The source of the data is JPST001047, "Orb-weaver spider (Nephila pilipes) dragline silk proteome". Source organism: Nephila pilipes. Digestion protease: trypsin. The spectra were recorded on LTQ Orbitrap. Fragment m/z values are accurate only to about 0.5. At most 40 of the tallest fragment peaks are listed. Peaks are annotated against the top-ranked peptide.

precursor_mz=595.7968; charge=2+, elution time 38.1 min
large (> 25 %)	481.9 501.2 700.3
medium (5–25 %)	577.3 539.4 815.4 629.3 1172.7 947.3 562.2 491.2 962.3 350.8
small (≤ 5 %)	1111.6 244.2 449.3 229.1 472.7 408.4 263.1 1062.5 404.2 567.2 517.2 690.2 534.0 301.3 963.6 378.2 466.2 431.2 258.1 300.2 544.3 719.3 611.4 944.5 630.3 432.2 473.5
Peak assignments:
244.2: y2
404.2: y3
501.2: y4
629.3: y5
700.3: y6
350.8: y6^2+
815.4: y7
408.4: y7^2+
962.3: y8
481.9: y8^2+
539.4: y9^2+
229.1: b2
491.2: b4
562.2: b5
690.2: b6
947.3: b8
944.5: y8-18
472.7: y8-18^2+
630.3: y5 isotope
Call: LDFDAKPC[Carbamidomethyl]PK
Match probability: 99%
Not ruled out: none
Modified residues: carbamidomethylation on C8
Chemical formula: C53H83N13O16S
Monoisotopic mass: 1189.5801 Da
Precursor mass error: -0.9 ppm
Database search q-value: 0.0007
Protein: Spider venom protein (NPIL_327901, A0A8X6UKS0)
Location: 49-58
Species: Nephila pilipes
Observed mass: 1189.579 Da